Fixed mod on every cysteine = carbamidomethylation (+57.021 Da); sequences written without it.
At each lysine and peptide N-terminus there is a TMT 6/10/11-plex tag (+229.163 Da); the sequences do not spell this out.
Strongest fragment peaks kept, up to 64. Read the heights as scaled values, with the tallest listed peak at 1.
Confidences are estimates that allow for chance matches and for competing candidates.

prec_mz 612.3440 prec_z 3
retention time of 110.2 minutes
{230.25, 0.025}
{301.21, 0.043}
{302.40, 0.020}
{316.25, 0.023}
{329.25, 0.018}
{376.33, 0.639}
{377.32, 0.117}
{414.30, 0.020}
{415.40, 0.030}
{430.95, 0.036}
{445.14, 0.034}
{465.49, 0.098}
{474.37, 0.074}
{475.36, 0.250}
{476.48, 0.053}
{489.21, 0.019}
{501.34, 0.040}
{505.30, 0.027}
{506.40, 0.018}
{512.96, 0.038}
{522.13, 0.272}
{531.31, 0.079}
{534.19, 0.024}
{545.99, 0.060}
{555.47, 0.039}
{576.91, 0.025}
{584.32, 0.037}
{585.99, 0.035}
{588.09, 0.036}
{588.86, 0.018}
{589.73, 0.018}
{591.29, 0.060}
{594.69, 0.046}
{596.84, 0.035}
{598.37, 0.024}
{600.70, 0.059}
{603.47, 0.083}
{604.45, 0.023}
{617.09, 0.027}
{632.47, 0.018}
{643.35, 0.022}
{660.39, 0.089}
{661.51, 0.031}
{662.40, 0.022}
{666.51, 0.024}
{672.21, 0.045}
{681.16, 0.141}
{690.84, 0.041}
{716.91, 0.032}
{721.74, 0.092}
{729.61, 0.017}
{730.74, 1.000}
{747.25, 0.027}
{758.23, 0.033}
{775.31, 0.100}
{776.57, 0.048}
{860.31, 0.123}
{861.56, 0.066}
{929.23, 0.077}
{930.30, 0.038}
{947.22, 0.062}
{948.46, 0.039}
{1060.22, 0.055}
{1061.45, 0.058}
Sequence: SSLDDLSIDGQVK (prob. 99%)
Formula: C73[13C]8H137N17[15N]2O28
Calculated mass: 1834.0090 Da
Bonds covered: 8 of 12
Protein match: Monoacylglycerol lipase ABHD6 (ABHD6, Q9BV23)
Position in protein: 114-126
Species: Homo sapiens
Neutral mass: 1834.010 Da
Order not shown by the fragments: S1-D5
Fragment annotation: 376.33 -> y1; 377.32 -> y1 13C; 465.49 -> b7-H2O++; 474.37 -> b7++; 475.36 -> y2; 476.48 -> y2 13C; 522.13 -> b8-H2O++ or b8-NH3++; 603.47 -> y3; 604.45 -> y3 13C; 643.35 -> y4-NH3; 660.39 -> y4; 661.51 -> y4 13C; 681.16 -> b11++; 721.74 -> b12-H2O++ or b12-NH3++; 730.74 -> b12++; 747.25 -> b5; 775.31 -> y5; 860.31 -> b6

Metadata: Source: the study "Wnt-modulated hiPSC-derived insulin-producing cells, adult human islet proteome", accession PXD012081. Source organism: Homo sapiens. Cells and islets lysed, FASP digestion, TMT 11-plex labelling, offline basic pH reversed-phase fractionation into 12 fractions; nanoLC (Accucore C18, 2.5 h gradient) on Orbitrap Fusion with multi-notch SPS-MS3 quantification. Conditions of this sample: run type: fraction series; material: hiPSC-derived pancreatic endocrine cells and adult pancreatic islets (mixed in TMT pool); extract: basic pH reversed-phase peptide fraction. The protease here was trypsin. Fragmentation by CID; spectra measured on Orbitrap Fusion. Fragment m/z values are accurate only to about 0.5.